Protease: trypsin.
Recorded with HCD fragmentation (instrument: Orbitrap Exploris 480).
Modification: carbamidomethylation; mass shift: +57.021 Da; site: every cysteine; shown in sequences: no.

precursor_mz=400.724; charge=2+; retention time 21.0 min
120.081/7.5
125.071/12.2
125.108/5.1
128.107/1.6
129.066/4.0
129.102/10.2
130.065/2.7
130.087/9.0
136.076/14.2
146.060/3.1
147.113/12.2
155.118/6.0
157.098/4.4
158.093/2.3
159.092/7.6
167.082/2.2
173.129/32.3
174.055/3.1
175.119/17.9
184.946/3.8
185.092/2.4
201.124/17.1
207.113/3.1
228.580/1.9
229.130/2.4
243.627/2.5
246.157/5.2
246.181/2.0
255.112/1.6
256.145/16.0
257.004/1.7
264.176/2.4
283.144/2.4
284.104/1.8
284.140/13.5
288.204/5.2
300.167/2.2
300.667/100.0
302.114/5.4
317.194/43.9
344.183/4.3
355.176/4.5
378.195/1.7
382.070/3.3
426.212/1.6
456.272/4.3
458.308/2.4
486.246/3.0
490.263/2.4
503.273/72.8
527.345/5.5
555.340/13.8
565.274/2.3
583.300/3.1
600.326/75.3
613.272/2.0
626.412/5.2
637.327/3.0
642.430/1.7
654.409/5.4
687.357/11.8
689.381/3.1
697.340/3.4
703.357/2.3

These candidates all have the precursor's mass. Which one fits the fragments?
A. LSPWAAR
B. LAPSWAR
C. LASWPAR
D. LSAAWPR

Answer A: LSPWAAR. b and y ions that find a matching peak: 9 for A, 4 for B, 4 for C and 6 for D.

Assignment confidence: 0.99
Annotated peaks: 157.098 is internal SP-28; 158.093 is y(1)-17; 159.092 is immonium W; 167.082 is internal SP-18; 173.129 is a(2); 175.119 is y(1); 185.092 is internal SP; 201.124 is b(2); 229.130 is y(2)-17; 243.627 is y(4)-17(2+); 246.157 is y(2); 256.145 is internal PW-28; 284.140 is internal PW; 300.167 is y(3)-17; 300.667 is y(5)(2+); 317.194 is y(3); 344.183 is y(6)(2+); 355.176 is internal PWA; 426.212 is internal PWAA; 486.246 is y(4)-17; 503.273 is y(4); 583.300 is y(5)-17; 600.326 is y(5); 687.357 is y(6)